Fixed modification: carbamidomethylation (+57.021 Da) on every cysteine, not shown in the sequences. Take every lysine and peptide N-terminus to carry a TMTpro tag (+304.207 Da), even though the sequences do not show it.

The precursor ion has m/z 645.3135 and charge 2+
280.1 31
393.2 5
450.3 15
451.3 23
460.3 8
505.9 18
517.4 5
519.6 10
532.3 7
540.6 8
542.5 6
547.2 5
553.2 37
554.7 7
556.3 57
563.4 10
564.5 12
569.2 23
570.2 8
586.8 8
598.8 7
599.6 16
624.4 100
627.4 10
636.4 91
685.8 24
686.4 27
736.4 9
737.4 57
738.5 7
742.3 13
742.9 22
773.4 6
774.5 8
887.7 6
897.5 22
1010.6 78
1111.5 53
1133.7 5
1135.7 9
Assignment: FDAVCLTC, firm
Chemical formula: C49[13C]7H89N11[15N]2O17S2
Theoretical neutral mass: 1288.6116 Da
Backbone bonds with an ion: 4 of 7
Source protein: SUMO-activating enzyme subunit 1 (Sae1, Q9R1T2)
Location: 130-137
Protein's organism: Mus musculus
Precursor neutral mass: 1288.612 Da
Peptide ends: one end was not made by the enzyme
Peak identities:
280.1	y2
393.2	y3
553.2	y4
636.4	parent-H2O^2
737.4	b4
738.5	b4 M+1
897.5	b5
1010.6	b6
1111.5	b7

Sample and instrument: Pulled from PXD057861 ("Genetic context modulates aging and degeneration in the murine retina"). This sample is of Mus musculus origin. The sample: material: retina; mixed conditions: nine mouse strains at 4, 12 and 18 months, both sexes, plus pooled carrier channel. Cleavage enzyme: trypsin. Instrument: Orbitrap Eclipse (fragmentation by CID). Fragment masses are of low resolution, good to about 0.5 m/z.